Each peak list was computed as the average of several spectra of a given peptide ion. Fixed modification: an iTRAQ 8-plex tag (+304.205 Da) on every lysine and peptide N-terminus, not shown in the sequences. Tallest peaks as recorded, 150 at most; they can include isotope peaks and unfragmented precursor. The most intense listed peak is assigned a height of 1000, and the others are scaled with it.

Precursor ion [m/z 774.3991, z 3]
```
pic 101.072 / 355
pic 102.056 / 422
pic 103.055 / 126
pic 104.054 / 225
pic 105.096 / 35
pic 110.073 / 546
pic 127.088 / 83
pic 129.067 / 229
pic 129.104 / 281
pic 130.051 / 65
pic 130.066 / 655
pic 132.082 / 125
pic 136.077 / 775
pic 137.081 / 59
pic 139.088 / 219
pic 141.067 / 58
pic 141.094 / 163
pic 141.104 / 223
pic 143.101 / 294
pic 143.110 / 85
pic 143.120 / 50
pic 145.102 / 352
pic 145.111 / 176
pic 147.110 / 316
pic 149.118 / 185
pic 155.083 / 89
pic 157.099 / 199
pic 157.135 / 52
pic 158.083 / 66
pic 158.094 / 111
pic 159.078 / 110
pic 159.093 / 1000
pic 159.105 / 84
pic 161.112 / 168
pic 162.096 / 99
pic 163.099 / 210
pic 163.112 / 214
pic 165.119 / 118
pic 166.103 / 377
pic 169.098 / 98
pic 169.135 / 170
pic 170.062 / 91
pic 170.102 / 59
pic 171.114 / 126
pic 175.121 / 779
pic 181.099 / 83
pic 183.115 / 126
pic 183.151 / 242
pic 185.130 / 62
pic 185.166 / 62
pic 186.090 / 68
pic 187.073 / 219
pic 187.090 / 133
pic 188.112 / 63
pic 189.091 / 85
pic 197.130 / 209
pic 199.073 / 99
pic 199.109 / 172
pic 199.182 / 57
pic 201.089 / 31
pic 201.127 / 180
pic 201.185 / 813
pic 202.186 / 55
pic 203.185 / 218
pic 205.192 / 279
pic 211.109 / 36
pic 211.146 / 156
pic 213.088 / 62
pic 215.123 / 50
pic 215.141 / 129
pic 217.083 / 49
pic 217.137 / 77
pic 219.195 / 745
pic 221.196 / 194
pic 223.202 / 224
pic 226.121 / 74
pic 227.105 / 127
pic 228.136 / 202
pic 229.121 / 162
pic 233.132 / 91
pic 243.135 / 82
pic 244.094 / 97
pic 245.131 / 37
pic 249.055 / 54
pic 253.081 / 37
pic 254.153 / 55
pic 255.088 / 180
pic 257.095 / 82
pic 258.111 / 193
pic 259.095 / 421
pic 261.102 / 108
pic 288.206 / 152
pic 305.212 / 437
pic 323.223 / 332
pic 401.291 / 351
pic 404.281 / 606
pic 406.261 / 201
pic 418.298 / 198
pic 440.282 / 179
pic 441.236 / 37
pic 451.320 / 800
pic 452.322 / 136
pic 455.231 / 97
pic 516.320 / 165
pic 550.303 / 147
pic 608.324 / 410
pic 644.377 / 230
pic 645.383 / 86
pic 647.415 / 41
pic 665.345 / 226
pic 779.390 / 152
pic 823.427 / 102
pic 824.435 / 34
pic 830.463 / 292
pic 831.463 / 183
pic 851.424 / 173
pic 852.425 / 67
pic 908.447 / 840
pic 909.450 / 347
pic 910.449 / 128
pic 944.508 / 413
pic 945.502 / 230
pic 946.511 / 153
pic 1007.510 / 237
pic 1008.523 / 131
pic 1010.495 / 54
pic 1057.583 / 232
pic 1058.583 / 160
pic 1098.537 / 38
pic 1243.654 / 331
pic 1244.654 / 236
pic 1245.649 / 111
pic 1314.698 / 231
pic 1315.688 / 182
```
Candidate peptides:
1) TSN(+0.98)GWGVAGELNWQDLLR (prob. 99%)
PTMs: deamidation on N3
Chemical formula: C96[13C]7H157N28[15N]O32
Share of listed intensity explained: 37%
Cleavages seen: 15 of 17
Species: Escherichia coli
Residues whose order the peaks leave open: S2-N3, G9-E10
Identified fragments: [(101.072, "immonium Q"), (102.056, "immonium E"), (158.094, "y1-NH3"), (159.093, "immonium W"), (175.121, "y1"), (228.136, "int. GVA"), (258.111, "int. AGE"), (288.206, "y2"), (305.212, "tag ion"), (401.291, "y3"), (406.261, "b1"), (516.320, "y4"), (608.324, "b3"), (644.377, "y5"), (645.383, "y5 M+1"), (665.345, "b4"), (823.427, "a5"), (824.435, "a5 M+1"), (830.463, "y6"), (831.463, "y6 M+1"), (851.424, "b5"), (852.425, "b5 M+1"), (908.447, "b6"), (909.450, "b6 M+1"), (910.449, "b6 M+2"), (944.508, "y7"), (945.502, "y7 M+1"), (946.511, "y7 M+2"), (1007.510, "b7"), (1008.523, "b7 M+1"), (1057.583, "y8"), (1058.583, "y8 M+1"), (1243.654, "y10"), (1244.654, "y10 M+1"), (1245.649, "y10 M+2"), (1314.698, "y11"), (1315.688, "y11 M+1")]

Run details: This sample is of Escherichia coli origin. These are HCD spectra.